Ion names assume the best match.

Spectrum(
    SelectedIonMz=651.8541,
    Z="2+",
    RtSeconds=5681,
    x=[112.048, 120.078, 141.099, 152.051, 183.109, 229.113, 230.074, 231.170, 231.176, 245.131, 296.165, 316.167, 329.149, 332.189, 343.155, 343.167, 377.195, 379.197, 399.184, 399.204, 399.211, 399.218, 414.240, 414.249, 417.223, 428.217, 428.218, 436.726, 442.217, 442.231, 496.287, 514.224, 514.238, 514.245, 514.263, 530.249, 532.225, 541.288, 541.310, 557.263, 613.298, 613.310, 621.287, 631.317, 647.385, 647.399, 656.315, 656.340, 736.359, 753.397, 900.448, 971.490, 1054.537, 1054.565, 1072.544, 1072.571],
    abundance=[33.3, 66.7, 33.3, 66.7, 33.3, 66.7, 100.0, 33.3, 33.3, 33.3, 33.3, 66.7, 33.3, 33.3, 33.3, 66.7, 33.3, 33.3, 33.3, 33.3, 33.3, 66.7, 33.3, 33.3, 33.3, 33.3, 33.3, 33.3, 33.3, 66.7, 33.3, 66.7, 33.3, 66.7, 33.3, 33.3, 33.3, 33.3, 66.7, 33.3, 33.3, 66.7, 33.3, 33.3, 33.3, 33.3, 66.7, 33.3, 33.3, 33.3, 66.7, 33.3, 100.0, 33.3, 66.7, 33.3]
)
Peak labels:
b10-H2O 1054.537
internal-PFA 316.167
b3 343.167
b4 442.231
b6 656.315
b8 900.448
b10 1072.544
y2 231.170
internal-DNV 329.149
internal-DNVV 428.217
b5 541.288
y6 647.385
b7-NH3 736.359
b9 971.490
Proposed sequence: IDNVVDPFATVL, 99%
Modifications: none
Calculated monoisotopic mass: 1301.6867 Da
Precursor error: +5.3 ppm
Matched intensity: 30%
Bond coverage: 7 of 11
Taxon: Chlamydomonas reinhardtii
Precursor neutral mass: 1301.694 Da
Peptide ends: one end was not made by the enzyme

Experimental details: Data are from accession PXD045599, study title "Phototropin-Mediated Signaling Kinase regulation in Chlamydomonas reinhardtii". Sample origin: Chlamydomonas reinhardtii. Digestion of the proteins employed trypsin. The instrument in this experiment was TripleTOF 5600.